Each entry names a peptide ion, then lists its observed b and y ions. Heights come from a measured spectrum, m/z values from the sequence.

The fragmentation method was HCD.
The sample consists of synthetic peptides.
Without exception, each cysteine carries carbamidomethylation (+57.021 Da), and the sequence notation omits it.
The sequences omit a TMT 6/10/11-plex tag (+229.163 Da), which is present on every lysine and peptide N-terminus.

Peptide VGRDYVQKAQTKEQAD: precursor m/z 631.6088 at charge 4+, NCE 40
134.045, 18 <y1>;
205.082, 14 <y2>;
271.684, 22 <b3++>;
329.198, 100 <b4++>;
329.239, 15 <b1>;
333.140, 4 <y3>;
386.260, 14 <b2>;
410.729, 7 <b5++>;
460.264, 8 <b6++>;
468.950, 10 <b8+++>;
492.629, 8 <b9+++>;
492.952, 2 <y9+++>;
524.293, 10 <b7++>;
535.316, 11 <b10+++>;
535.638, 12 <y10+++>;
568.661, 2 <y11+++>;
568.998, 5 <b11+++>;
657.388, 10 <b4>;
688.084, 4 <b12+++>;
702.922, 7 <b8++>;
731.098, 15 <b13+++>;
732.399, 7 <y15+++>;
738.440, 7 <b9++>;
738.925, 16 <y9++>;
802.470, 10 <b10++>;
802.954, 15 <y10++>;
819.441, 14 <y5>;
820.451, 7 <b5>;
852.488, 7 <y11++>;
852.994, 8 <b11++>;
919.520, 6 <b6>;
920.489, 17 <y6>;
934.020, 11 <y12++>;
991.533, 4 <y13++>;
1047.578, 10 <b7>;
1048.547, 15 <y7>;
1069.584, 5 <y14++>;
1119.584, 10 <y8>